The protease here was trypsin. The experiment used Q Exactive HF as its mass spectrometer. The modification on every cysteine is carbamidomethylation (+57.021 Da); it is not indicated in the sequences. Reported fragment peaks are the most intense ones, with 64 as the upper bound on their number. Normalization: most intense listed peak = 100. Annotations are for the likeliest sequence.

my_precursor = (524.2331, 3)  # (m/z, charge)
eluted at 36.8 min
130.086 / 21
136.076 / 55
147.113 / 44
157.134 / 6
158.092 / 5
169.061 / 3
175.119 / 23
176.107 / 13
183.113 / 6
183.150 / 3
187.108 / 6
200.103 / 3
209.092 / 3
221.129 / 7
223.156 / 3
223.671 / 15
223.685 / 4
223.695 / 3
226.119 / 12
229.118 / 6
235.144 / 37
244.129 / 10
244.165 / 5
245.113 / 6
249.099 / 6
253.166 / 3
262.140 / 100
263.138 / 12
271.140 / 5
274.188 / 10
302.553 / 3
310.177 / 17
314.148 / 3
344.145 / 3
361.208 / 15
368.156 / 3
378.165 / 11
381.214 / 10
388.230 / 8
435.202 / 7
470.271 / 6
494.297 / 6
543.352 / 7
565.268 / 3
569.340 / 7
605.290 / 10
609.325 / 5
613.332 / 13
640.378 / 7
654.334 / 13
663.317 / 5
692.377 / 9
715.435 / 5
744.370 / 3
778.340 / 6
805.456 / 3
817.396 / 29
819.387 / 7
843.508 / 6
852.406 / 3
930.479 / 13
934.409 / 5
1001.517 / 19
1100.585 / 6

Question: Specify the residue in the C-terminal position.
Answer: K = lysine.

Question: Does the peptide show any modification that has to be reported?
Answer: Yes, the peptide bears oxidation on M6.

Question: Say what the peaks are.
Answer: 147.113 (y1), 310.177 (y2), 381.214 (y3), 494.297 (y4), 609.325 (y5), 852.406 (y7), 378.165 (b3), 130.086 (y1-NH3), 221.129 (a2), 368.156 (int TEH), 136.076 (Imm-Y)

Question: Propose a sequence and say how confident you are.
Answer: FTEHGM[+15.9949]NEDLAYK
Probability: 0.99

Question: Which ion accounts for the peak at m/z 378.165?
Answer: Peak m/z 378.165 -> b3: the first 3 residues (FTE), charge 1+.

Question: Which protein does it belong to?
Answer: Ketol-acid reductoisomerase (KK1_024673, A0A151SEY7), residues 322 to 334.